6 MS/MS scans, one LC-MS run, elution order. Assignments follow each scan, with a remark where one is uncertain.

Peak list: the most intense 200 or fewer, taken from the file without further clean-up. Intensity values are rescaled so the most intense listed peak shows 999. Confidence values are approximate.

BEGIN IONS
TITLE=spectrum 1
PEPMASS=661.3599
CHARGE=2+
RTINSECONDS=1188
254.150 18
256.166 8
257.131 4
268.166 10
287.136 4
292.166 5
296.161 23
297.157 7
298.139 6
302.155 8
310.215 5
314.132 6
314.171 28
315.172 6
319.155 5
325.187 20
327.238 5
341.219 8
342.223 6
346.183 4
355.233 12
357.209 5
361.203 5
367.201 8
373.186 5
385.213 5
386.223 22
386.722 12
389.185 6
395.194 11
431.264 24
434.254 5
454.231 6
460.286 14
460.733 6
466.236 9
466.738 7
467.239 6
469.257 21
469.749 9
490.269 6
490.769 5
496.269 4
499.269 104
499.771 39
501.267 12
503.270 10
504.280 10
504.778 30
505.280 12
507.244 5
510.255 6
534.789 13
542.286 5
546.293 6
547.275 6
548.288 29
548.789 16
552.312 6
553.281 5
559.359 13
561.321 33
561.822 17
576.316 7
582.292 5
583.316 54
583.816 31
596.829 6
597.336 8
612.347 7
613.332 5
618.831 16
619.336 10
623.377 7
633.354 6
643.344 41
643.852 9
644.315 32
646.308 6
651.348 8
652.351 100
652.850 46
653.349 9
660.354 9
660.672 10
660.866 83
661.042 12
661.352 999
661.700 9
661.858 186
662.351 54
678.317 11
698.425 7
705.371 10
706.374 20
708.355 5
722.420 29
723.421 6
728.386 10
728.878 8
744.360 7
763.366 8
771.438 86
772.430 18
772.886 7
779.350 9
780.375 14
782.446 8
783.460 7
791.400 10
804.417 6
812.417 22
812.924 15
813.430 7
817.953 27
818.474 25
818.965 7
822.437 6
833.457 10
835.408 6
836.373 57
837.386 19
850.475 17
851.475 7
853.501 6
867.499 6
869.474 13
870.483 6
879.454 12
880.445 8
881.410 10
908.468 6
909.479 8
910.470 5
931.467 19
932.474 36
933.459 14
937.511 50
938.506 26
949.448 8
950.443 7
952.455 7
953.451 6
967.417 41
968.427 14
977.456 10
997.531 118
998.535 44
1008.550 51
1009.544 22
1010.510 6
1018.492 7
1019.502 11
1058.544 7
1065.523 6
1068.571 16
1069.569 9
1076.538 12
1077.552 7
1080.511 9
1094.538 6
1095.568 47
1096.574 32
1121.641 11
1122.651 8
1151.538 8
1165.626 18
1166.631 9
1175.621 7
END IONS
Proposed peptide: EALASQYKGQVK [very strong]
Elemental formula: C58H96N16O19
Mass error: +1.1 ppm
Bonds covered: 9 of 11
Protein: Thioredoxin (trx, Q1D902)
Location: 45-56
Precursor neutral mass: 1320.705 Da
Identified fragments: 256.166: int ALA | 287.136: int ASQ | 296.161: b3-H2O | 314.171: b3 | 315.172: b3 iso1 | 357.209: y3-NH3 | 367.201: b4-H2O | 385.213: b4 | 431.264: y4 | 454.231: b5-H2O | 466.236: b9-NH3++ | 466.738: b9-NH3++ iso1 | 467.239: b9-NH3++ iso2 | 469.257: y8++ | 496.269: y9-NH3++ | 504.778: y9++ | 505.280: y9++ iso1 | 552.312: y10-H2O++ | 559.359: y5 | 561.321: y10++ | 561.822: y10++ iso1 | 582.292: b6-H2O | 652.351: parent-H2O++ | 652.850: parent-H2O++ iso1 | 653.349: parent-H2O++ iso2 | 722.420: y6 | 723.421: y6 iso1 | 763.366: b7 | 833.457: y7-NH3 | 850.475: y7 | 851.475: y7 iso1 | 937.511: y8 | 938.506: y8 iso1 | 1008.550: y9 | 1076.538: b10 | 1121.641: y10 | 1122.651: y10 iso1 | 1175.621: b11

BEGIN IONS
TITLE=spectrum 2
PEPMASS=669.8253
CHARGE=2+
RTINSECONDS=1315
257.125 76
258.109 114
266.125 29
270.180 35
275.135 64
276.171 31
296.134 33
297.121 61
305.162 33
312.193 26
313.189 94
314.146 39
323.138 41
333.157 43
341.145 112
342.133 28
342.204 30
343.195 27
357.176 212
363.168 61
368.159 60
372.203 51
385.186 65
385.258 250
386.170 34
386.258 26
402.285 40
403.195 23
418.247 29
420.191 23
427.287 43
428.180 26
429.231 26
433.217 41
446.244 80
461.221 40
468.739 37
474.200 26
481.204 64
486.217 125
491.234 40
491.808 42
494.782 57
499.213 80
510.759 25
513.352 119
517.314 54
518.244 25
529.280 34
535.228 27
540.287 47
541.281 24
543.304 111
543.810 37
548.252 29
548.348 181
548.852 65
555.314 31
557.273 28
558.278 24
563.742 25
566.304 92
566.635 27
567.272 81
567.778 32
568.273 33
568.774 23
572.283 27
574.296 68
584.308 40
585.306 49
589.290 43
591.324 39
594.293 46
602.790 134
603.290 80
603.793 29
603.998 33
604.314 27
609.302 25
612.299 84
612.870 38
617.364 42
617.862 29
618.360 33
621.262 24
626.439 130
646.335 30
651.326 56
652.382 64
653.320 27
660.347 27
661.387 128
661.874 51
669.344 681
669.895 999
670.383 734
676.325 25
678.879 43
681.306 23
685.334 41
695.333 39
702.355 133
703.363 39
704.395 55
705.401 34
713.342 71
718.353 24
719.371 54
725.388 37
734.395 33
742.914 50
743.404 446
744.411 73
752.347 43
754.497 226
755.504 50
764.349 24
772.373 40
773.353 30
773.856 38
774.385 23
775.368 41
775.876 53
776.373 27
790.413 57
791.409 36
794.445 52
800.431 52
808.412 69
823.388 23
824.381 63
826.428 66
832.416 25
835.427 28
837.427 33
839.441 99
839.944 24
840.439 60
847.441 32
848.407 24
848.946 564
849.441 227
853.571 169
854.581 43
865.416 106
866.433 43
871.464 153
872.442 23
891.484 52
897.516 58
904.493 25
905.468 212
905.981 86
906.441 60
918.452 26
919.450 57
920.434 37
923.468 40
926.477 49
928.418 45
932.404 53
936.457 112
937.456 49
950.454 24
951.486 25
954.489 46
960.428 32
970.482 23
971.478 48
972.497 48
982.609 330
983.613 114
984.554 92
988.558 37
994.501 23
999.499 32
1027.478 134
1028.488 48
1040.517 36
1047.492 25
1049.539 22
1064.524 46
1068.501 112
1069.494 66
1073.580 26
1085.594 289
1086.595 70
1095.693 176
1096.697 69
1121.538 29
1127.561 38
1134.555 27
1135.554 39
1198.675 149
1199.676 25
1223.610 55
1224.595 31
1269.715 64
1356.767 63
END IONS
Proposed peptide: LAGGFQQYAQGQA [strong]
Elemental formula: C59H87N17O19
Mass error: -0.3 ppm
Bonds covered: 7 of 12
Protein: Antifreeze protein (MXAN_5582, Q1D0V2)
Location: 243-255
Precursor neutral mass: 1337.636 Da
Identified fragments: 257.125: y3-H2O | 258.109: y3-NH3 | 275.135: y3 | 386.170: y4-NH3 | 403.195: y4 | 418.247: a5 | 446.244: b5 | 557.273: b6-NH3 | 574.296: b6 | 685.334: b7-NH3 | 702.355: b7 | 703.363: b7 iso1 | 837.427: a8 | 848.407: b8-NH3 | 865.416: b8 | 918.452: b9-H2O | 936.457: b9 | 937.456: b9 iso1 | 1047.492: b10-NH3 | 1064.524: b10 | 1121.538: b11

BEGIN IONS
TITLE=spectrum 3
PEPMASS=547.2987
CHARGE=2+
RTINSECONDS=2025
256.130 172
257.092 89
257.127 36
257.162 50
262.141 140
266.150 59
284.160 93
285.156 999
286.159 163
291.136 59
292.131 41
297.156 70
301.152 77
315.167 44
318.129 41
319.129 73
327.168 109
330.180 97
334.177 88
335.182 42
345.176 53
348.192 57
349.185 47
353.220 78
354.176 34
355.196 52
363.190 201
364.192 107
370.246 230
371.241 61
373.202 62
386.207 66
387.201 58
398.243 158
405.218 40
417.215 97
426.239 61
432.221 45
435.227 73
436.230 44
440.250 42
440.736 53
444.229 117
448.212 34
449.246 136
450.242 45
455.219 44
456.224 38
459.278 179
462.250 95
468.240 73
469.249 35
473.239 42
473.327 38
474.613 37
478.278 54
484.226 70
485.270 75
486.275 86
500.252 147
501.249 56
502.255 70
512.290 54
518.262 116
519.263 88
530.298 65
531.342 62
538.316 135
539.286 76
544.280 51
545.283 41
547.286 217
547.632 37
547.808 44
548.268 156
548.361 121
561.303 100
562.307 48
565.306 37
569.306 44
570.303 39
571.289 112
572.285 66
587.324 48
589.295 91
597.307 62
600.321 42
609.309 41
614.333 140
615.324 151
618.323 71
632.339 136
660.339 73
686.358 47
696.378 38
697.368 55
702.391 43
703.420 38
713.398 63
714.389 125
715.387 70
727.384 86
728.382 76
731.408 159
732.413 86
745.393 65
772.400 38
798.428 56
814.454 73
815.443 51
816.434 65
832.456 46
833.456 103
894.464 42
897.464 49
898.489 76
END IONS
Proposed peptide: GLNISFVTTAA [very strong]
Elemental formula: C49H80N12O16
Mass error: +1.2 ppm
Bonds covered: 6 of 10
Protein: Large ribosomal subunit protein uL5 (rplE, Q1D763)
Location: 146-156
Precursor neutral mass: 1092.583 Da
Identified fragments: 257.162: a3 | 262.141: y3 | 285.156: b3 | 286.159: b3 iso1 | 297.156: int NIS-H2O | 315.167: int NIS | 330.180: int ISF-H2O | 334.177: int SFV | 335.182: int SFV iso1 | 345.176: y4-H2O | 348.192: int ISF | 363.190: y4 | 364.192: y4 iso1 | 370.246: a4 | 398.243: b4 | 462.250: y5 | 468.240: b5-NH3 | 485.270: b5 | 614.333: b6-H2O | 615.324: b6-NH3 | 632.339: b6 | 713.398: b7-H2O | 714.389: b7-NH3 | 715.387: b7-NH3 iso1 | 731.408: b7 | 732.413: b7 iso1 | 814.454: b8-H2O | 815.443: b8-NH3 | 832.456: b8

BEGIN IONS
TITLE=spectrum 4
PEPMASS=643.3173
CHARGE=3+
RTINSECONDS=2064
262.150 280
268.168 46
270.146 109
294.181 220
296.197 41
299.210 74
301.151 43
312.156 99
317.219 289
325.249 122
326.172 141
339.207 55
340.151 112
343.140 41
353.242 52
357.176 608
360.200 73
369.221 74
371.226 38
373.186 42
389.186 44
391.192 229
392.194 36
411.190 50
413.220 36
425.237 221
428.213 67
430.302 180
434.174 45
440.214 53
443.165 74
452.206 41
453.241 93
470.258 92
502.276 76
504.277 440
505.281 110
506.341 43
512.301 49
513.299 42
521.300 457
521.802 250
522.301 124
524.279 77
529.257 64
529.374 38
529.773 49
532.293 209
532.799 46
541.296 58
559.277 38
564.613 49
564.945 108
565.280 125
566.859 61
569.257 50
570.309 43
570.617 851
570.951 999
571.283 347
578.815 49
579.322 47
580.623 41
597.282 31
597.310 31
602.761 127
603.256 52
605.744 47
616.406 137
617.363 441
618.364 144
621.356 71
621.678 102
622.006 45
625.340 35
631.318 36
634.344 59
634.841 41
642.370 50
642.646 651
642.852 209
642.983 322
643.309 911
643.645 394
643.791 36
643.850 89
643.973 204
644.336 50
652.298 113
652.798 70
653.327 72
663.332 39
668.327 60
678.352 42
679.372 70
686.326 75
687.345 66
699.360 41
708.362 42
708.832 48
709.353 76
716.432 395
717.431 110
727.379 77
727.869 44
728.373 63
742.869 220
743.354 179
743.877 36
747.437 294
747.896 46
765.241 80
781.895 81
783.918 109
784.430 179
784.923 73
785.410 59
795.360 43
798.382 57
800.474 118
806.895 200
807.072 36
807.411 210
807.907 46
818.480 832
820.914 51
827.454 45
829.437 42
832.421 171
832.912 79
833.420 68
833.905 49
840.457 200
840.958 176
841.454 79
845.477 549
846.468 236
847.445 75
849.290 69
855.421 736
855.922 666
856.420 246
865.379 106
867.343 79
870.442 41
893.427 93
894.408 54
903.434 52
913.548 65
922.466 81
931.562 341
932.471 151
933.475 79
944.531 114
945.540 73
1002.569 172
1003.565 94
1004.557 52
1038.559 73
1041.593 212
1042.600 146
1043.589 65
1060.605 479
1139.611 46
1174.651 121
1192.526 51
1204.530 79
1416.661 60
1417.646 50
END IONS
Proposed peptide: AFPQINAEIDGEDVIFK with a sodium ion in place of a proton (+21.982 Da); the site is not settled [weak]
Precursor neutral mass: 1926.930 Da
Identified fragments: 294.181: y2 | 506.341: y4 | 570.617: y15+++ | 570.951: y15+++ iso1 | 571.283: y15+++ iso2 | 621.356: y5 | 653.327: b6-H2O | 686.326: y12++ | 742.869: y13++ | 798.382: y14-NH3++ | 806.895: y14++ | 807.411: y7 | 855.421: y15++ | 855.922: y15++ iso1 | 856.420: y15++ iso2 | 893.427: b8 | 922.466: y8

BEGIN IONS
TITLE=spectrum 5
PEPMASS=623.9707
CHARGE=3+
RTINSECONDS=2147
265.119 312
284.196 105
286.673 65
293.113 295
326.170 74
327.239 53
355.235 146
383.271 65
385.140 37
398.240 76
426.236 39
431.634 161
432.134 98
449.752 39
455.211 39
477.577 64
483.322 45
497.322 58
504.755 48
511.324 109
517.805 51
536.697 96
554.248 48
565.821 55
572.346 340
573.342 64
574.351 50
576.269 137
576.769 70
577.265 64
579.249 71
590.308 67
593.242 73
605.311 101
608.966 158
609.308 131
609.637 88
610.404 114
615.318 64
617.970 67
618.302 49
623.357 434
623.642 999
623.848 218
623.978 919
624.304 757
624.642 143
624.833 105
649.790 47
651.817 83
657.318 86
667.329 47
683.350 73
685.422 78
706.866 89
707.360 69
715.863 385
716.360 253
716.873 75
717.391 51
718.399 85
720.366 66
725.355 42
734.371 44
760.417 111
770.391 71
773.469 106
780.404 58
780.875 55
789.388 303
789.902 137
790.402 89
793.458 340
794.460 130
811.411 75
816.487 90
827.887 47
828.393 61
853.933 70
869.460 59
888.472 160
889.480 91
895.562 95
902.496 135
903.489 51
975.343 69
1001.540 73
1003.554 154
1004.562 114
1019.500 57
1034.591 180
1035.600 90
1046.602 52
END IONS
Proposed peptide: YEFPGDDIPIIPGSALK with a calcium ion in place of two protons (+37.947 Da) (unlocalised) [weak]
Precursor neutral mass: 1868.890 Da
Identified fragments: 265.119: a2 | 286.673: y6++ | 293.113: b2 | 326.170: int DIP | 426.236: int PGSAL | 477.577: y14+++ | 572.346: y6 | 617.970: parent-H2O+++ | 618.302: parent-H2O+++ iso1 | 667.329: y13++ | 685.422: y7 | 706.866: y14-H2O++ | 715.863: y14++ | 716.360: y14++ iso1 | 780.404: y15-H2O++ | 780.875: y15-NH3++ | 789.388: y15++ | 853.933: y16++ | 895.562: y9 | 975.343: b8

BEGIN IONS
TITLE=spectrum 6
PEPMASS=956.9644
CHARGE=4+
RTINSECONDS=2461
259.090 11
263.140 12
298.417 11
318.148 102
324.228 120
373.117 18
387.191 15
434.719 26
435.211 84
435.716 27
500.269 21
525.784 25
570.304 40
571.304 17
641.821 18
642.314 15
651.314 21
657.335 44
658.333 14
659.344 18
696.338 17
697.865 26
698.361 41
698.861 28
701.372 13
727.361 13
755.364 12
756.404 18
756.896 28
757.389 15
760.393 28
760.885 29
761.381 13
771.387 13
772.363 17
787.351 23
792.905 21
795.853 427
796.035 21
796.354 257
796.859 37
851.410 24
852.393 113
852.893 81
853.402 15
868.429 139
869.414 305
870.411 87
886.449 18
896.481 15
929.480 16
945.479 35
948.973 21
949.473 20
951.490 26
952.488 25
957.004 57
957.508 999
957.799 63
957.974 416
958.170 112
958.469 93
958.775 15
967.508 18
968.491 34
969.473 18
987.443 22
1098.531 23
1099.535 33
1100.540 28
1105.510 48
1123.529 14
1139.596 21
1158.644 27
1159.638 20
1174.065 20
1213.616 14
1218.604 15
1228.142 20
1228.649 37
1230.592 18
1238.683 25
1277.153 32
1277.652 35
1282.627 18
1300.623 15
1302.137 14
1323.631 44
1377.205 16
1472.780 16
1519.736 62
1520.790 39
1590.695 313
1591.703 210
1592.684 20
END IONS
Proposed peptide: LSDALANGDEILSLVAGSAVNQDGASSGLMVPN[Deamidated]GPAQER [weak]; alternatively LSDALAN[Deamidated]GDEILSLVAGSAVNQDGASSGLMVPNGPAQER [very weak]
Precursor neutral mass: 3823.828 Da
Identified fragments, taking the likeliest candidate: 387.191: b4 | 435.211: y8++ | 435.716: y8++ iso1 | 500.269: b5 | 657.335: y6 | 658.333: y6 iso1 | 772.363: y7 | 851.410: y8-H2O | 852.393: y8-NH3 | 853.402: y8-NH3 iso1 | 869.414: y8 | 870.411: y8 iso1 | 968.491: y9 | 1099.535: b11 | 1100.540: b11 iso1 | 1282.627: b13-NH3

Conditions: Sample from Myxococcus xanthus DK 1622. Conditions of this sample: strain: DK1622 background; material: cells. The protease used was trypsin. The spectra come from Orbitrap Exploris 480, and fragmentation was by HCD.